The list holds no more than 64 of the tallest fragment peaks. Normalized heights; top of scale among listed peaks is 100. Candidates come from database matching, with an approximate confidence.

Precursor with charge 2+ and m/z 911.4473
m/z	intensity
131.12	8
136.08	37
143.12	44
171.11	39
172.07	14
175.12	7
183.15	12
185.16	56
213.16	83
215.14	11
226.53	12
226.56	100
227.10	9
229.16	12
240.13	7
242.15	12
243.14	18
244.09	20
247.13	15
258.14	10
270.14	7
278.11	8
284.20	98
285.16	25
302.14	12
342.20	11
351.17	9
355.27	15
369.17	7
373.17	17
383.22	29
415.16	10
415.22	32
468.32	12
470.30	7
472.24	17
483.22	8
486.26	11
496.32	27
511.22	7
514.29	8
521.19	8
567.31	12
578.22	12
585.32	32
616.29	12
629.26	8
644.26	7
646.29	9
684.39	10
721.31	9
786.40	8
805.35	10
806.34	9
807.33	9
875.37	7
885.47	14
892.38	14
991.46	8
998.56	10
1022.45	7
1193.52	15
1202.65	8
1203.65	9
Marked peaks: 247.13 (y2); 213.16 (b2); 284.20 (b3); 470.30 (b5); 585.32 (b6); 684.39 (b7); 885.47 (b10); 998.56 (b11); 644.26 (y6-NH3); 567.31 (b6-H2O); 185.16 (a2); 240.13 (internal AVS-H2O); 258.14 (internal AVS); 285.16 (internal NGL); 302.14 (internal VSD); 373.17 (internal AVSD); 415.16 (internal NENG); 136.08 (immonium Y)
Interpretation: IVAVSDVSGGIYNENGLD
How sure: weak
Alternative assignments: IVAVSDVSGGLYNENGLD (weak)
Leucine and isoleucine cannot be told apart here.

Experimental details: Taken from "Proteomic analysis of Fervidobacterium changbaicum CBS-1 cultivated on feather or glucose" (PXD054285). Biological source: Fervidobacterium changbaicum. Recorded for this sample: strain: CBS-1; genome: CP026721. Digestion enzyme: trypsin. What were the spectra measured on? Orbitrap Exploris 480.